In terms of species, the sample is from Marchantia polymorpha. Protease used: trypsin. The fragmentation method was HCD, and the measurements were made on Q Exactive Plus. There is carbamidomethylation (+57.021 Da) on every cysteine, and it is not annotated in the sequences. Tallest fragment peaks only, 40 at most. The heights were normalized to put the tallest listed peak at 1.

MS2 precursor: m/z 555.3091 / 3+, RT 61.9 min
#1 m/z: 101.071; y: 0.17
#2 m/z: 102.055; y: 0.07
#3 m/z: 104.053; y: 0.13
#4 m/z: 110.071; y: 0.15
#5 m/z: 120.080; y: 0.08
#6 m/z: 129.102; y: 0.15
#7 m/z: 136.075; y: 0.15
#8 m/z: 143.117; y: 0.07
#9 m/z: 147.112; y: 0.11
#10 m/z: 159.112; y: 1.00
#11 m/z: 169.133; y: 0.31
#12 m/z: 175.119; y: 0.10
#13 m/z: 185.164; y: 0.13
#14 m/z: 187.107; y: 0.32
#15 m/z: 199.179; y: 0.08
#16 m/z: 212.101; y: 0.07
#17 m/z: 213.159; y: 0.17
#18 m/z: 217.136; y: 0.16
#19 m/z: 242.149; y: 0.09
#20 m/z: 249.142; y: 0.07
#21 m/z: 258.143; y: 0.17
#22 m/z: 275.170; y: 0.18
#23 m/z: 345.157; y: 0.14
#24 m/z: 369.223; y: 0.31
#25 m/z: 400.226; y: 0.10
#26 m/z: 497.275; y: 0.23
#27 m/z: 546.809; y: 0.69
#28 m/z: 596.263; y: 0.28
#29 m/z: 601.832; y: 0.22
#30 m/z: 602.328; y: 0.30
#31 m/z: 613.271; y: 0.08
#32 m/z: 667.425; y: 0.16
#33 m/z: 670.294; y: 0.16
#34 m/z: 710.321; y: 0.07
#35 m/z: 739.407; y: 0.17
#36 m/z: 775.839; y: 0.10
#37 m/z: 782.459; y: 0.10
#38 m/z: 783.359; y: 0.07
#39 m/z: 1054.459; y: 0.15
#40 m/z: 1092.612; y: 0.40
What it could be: {"SVSGLQPNVDGIKPPR": "good"}
Formula: C72H122N22O23 | Calculated mass: 1662.9053 Da | Mass error: +0.1 ppm | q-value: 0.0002 | Protein: Rhodanese domain-containing protein (AXG93_4295s1340, A0A176WAV0) | Measured neutral mass: 1662.905 Da | Order not fixed by the main ion series: S1-V2, S3-Q6, P7-D10, G11-K13
Peaks accounted for: {"101.071": "Q immonium", "159.112": "a2", "175.119": "y1", "187.107": "b2", "212.101": "internal PN", "242.149": "internal LQ", "258.143": "internal SGL", "369.223": "y3", "546.809": "y10^2+", "601.832": "y11-H2O^2+", "602.328": "y11-NH3^2+", "667.425": "y6", "739.407": "y14^2+", "1092.612": "y10"}